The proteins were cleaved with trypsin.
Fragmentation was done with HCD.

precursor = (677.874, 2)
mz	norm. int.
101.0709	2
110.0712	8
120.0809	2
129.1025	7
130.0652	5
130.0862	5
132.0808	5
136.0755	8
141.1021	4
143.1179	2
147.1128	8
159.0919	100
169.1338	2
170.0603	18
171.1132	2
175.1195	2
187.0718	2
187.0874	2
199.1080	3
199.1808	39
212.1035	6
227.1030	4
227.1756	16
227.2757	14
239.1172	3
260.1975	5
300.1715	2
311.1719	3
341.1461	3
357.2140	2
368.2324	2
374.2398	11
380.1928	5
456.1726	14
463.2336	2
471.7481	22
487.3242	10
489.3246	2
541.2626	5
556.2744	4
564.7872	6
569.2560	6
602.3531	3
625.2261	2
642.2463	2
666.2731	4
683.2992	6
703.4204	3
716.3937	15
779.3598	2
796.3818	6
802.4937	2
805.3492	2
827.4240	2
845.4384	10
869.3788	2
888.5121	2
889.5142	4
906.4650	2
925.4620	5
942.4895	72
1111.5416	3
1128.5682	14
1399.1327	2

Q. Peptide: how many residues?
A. The peptide is 11 residues long.

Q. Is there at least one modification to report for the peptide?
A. No modification to report.

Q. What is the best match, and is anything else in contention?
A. IIWPENDINLK (confidence 99%)

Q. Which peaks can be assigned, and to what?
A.
129.1025  y1-H2O
130.0862  y1-NH3
147.1128  y1
159.0919  imm(W)
199.1080  internal PE-CO
199.1808  a2
227.1030  internal PE
227.1756  b2
260.1975  y2
300.1715  internal IW
341.1461  internal PEN
357.2140  y3-NH3
374.2398  y3
456.1726  internal PEND
463.2336  y8-NH3 2+
471.7481  y8 2+
487.3242  y4
556.2744  y9-NH3 2+
564.7872  y9 2+
569.2560  internal PENDI
602.3531  y5
683.2992  internal PENDIN
716.3937  y6
827.4240  y7-H2O
845.4384  y7
925.4620  y8-NH3
942.4895  y8
1111.5416  y9-NH3
1128.5682  y9

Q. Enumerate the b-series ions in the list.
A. b2.

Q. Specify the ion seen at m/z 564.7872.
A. m/z 564.7872 is assigned as y9 2+, that is, the last 9 residues (WPENDINLK), charge 2+.

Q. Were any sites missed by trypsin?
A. None were missed.